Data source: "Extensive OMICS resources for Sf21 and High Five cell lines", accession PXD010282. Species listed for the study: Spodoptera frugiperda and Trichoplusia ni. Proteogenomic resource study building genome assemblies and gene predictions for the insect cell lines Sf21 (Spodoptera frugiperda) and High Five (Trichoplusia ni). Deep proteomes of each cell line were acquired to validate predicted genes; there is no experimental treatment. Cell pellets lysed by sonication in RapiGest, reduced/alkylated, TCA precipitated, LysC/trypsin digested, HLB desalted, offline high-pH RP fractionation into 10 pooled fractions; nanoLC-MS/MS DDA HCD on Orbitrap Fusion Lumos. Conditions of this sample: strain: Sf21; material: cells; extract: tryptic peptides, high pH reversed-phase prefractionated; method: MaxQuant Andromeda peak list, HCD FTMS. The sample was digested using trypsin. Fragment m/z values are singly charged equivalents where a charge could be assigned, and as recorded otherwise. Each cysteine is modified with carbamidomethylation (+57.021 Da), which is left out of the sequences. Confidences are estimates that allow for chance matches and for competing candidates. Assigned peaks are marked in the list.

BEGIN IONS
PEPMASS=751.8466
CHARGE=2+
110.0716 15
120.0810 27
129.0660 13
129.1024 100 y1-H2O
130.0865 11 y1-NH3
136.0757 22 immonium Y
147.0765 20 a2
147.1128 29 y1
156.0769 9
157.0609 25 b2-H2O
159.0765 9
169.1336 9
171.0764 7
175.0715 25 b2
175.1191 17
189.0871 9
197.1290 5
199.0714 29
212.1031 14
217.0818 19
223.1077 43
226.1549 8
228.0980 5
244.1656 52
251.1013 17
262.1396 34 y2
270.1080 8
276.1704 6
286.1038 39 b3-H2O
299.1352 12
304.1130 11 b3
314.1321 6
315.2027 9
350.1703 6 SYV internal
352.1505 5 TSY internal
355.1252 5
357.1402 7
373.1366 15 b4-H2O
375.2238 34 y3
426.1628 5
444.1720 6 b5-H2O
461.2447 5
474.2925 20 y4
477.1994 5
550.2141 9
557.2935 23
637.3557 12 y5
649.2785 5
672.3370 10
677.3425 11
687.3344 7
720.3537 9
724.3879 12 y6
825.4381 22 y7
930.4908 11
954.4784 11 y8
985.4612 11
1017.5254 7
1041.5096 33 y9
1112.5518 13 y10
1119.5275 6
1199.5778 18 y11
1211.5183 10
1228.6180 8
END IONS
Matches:
- SSESASETSYVLDK, probability 0.99
Modified residues: none | Monoisotopic mass: 1501.6784 Da | Mass error: +0.2 ppm | Neutral mass: 1501.679 Da